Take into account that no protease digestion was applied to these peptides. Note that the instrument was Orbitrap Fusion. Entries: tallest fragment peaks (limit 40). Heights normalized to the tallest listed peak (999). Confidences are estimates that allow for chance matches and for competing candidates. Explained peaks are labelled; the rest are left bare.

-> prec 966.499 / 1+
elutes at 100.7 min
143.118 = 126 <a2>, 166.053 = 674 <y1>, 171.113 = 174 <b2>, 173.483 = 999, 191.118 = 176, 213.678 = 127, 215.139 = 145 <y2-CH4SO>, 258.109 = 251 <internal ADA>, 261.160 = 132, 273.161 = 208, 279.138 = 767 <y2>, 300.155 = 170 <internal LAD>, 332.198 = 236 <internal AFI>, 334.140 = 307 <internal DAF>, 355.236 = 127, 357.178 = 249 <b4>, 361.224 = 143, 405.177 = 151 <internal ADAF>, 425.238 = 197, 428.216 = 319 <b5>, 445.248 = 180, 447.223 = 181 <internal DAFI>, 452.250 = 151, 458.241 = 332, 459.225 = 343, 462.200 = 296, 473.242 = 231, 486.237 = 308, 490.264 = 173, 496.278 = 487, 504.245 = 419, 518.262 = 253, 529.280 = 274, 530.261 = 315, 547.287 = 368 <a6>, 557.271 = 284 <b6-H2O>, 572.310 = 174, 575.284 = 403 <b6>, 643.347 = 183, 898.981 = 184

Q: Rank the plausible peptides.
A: GLADAFILM(ox)
Estimated confidence: 0.99

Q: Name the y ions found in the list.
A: y1 and y2.